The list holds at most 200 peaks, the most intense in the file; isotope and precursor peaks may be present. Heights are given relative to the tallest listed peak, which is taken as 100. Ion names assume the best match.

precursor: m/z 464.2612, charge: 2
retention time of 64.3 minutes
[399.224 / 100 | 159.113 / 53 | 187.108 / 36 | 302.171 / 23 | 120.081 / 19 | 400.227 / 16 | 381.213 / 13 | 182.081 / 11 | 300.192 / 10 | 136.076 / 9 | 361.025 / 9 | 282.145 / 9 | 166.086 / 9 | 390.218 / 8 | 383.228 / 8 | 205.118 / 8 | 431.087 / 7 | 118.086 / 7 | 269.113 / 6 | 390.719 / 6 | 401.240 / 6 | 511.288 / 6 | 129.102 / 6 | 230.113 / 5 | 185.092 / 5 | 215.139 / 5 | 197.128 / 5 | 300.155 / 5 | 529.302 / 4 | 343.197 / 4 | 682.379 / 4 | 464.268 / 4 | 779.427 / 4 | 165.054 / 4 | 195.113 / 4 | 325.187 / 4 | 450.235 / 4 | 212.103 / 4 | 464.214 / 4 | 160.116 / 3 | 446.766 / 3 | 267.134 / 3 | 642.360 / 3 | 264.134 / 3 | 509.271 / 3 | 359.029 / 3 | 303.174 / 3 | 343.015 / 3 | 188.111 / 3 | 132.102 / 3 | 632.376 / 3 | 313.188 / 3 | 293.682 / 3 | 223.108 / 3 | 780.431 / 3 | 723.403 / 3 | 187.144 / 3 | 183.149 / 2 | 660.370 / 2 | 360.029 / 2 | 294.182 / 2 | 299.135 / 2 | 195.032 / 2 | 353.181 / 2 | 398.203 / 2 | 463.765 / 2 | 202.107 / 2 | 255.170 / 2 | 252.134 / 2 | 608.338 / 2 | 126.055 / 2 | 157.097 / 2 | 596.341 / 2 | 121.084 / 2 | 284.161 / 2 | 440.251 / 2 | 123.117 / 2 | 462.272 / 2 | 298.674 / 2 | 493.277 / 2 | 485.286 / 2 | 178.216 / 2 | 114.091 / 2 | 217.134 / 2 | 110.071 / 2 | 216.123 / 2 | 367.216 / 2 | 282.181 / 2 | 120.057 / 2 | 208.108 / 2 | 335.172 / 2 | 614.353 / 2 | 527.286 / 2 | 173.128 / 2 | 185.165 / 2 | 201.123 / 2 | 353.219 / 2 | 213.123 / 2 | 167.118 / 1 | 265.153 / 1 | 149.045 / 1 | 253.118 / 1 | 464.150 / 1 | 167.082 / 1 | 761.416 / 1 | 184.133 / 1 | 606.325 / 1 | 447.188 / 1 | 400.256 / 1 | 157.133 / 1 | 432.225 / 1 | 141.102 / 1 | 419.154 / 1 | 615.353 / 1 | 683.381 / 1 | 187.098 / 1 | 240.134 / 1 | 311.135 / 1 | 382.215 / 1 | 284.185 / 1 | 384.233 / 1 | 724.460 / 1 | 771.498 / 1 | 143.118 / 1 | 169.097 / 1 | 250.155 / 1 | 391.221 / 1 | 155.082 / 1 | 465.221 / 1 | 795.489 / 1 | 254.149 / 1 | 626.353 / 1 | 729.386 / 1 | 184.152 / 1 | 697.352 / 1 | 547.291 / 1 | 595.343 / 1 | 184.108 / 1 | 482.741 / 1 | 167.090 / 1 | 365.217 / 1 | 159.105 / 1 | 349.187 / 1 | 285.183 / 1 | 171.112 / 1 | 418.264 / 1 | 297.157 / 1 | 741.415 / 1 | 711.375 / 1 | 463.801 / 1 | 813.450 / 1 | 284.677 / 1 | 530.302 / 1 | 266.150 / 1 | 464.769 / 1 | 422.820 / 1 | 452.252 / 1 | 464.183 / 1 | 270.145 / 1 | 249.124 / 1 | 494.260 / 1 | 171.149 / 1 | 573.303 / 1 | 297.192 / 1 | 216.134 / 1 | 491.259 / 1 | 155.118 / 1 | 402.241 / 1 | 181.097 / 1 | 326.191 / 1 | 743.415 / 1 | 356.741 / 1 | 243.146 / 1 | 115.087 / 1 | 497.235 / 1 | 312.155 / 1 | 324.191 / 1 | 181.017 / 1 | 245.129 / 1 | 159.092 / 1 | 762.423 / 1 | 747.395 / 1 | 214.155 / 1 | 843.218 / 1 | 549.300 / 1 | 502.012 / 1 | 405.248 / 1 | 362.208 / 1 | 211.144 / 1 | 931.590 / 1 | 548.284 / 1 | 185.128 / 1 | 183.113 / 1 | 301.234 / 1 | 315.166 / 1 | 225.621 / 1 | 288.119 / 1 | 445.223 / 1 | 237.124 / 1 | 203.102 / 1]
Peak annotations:
ion	m/z
y(1)	118.086
y(2)	205.118
y(3)	302.171
y(4)	399.224
y(5)	527.286
y(7)	741.415
b(2)	187.108
b(3)	300.192
b(4)	401.240
b(5)	529.302
b(6)	626.353
b(7)	723.403
y(3)-H2O	284.161
y(4)-H2O	381.213
y(5)-H2O	509.271
b(2)-H2O	169.097
b(3)-H2O	282.181
b(4)-H2O	383.228
b(5)-H2O	511.288
b(6)-H2O	608.338
a(2)	159.113
int. PS-CO	157.097
int. PS-H2O	167.082
int. PP-CO	167.118
int. PS	185.092
int. LT-CO	187.144
int. PP	195.113
int. LT-H2O	197.128
int. TQ-H2O	212.103
int. LT	215.139
int. TQ	230.113
int. PPS-H2O	264.134
int. PPS	282.145
int. LTQ-H2O	325.187
int. LTQ	343.197
int. LTQP	440.251
a(2) isotope	160.116
b(2) isotope	188.111
y(3) isotope	303.174
int. LTQ-H2O isotope	326.191
y(4)-H2O isotope	382.215
b(4)-H2O isotope	384.233
y(4) isotope	400.227
b(4) isotope	402.241
b(5) isotope	530.302
Sequence: SVLTQPPSV
Confidence: very high
Alternative assignments: none
Intensity explained: 55%
Stretches of unproven order: S1-V2

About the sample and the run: The material is from Homo sapiens. Experimental condition: extract: HLA-I bound peptides (immunoprecipitation). The peptides were analyzed without enzymatic digestion. MS instrument: Orbitrap Fusion Lumos | fragmentation: HCD.